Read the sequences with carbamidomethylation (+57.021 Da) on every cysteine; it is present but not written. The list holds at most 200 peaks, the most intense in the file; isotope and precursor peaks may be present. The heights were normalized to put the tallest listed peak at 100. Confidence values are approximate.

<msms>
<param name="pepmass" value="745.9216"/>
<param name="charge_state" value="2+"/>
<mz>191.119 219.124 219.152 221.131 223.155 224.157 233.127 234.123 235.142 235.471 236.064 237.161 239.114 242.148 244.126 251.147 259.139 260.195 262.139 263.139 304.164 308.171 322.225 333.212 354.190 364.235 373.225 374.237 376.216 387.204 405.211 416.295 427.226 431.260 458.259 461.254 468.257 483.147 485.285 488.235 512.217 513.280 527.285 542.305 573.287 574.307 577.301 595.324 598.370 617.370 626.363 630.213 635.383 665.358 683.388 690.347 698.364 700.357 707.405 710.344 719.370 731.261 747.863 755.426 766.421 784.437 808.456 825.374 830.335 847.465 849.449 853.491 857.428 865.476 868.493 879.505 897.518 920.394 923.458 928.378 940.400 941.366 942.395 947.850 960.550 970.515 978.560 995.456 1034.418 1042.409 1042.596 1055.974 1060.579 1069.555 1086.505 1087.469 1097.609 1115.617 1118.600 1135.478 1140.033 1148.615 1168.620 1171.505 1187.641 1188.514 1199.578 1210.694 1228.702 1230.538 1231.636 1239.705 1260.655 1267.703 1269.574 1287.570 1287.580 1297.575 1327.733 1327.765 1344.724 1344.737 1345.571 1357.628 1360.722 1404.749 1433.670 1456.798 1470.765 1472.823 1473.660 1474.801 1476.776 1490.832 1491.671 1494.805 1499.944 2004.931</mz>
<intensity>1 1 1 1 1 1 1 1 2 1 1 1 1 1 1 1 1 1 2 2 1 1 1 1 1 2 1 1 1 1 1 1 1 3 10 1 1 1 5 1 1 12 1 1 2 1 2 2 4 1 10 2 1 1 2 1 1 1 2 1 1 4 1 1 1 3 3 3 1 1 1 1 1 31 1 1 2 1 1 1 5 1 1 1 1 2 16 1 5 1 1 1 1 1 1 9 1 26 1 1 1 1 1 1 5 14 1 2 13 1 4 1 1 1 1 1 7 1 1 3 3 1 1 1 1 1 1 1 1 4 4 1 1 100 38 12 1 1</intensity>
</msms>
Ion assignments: y2 (260.195); y3 (374.237); y4 (431.260); y6 (707.405); y7 (808.456); y8 (865.476); y9 (978.560); y10 (1115.617); y11 (1228.702); y12 (1327.765); b2 (263.139); b4 (513.280); b5 (626.363); b6 (683.388); b7 (784.437); b8 (897.518); b9 (1060.579); b11 (1231.636); b12 (1344.724); y5-NH3 (577.301); y8-H2O (847.465); y9-H2O (960.550); y10-H2O (1097.609); y11-H2O (1210.694); b7-H2O (766.421); b8-H2O (879.505); a2 (235.142); a4 (485.285); a5 (598.370); prec (1490.832); internal HIG (308.171); internal LHI (364.235)
Proposed peptide: YVLHIGTIYGNLK (99%)
Monoisotopic mass: 1489.8293 Da; Error: -0.4 ppm; Matched intensity: 58%; Bond coverage: 12 of 12; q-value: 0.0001; Taxon: Mus musculus; Measured neutral mass: 1489.829 Da; Specificity: one end was not made by the enzyme

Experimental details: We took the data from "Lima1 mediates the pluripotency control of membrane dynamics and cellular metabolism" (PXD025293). The material is from Mus musculus. The proteins were cleaved with trypsin. The peptides were measured on timsTOF Pro. Fragment m/z values are singly charged equivalents where a charge could be assigned, and as recorded otherwise.